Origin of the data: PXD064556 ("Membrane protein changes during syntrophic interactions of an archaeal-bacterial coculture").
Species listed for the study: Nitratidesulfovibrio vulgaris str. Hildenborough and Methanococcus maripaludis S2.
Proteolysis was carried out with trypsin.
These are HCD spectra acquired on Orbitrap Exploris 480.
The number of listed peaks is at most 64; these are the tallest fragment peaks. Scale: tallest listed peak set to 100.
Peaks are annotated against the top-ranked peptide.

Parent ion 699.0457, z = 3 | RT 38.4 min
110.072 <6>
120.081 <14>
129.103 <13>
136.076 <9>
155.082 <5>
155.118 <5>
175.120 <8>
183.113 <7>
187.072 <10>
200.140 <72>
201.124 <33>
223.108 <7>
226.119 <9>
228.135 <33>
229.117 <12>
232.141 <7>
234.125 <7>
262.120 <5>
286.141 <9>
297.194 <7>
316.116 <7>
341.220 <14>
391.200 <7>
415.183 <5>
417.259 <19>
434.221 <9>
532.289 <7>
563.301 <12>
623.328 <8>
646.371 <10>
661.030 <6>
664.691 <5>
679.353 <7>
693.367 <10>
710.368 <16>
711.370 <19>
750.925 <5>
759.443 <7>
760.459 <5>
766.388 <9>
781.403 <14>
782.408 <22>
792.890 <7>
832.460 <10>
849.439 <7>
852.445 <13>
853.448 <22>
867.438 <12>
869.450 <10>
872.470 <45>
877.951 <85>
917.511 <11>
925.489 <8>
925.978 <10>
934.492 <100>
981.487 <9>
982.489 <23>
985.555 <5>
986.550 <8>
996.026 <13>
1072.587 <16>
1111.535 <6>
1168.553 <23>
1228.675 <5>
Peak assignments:
Imm-F	120.08
y1	175.12
a2	200.14
b2	228.14
y2	232.14
b3	341.22
int FDK	391.20
y4	417.26
y8^2	434.22
y5	532.29
y17^3	623.33
y6	679.35
precursor-NH3^3	693.37
y7	766.39
y14^2	792.89
y15^2	849.44
y8	867.44
y16^2	877.95
y17-H2O^2	925.49
y17-NH3^2	925.98
y17^2	934.49
b9	986.55
b11	1228.68
Top hit: NLLGLFRGDLETSFDKGGR (prob. 90%)
PTMs: none
Molecular formula: C92H147N27O29
Calculated monoisotopic mass: 2094.0858 Da
Precursor mass error: +14.1 ppm
Bonds covered: 12 of 18
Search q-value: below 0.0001
Protein: Malate synthase G (glcB, Q72E78)
Residues: 294-312
Taxon: Nitratidesulfovibrio vulgaris
Precursor neutral mass: 2094.115 Da
Order not shown by the fragments: N1-L2, F6-D9, L10-E11, K16-G17
Likely co-fragmented peptide: DLGEEAAFSLMGR (2+), giving b2 229.12, b3 286.14, b4 415.18, y5 563.30, y6 710.37, y7 781.40, y8 852.45, y9 981.49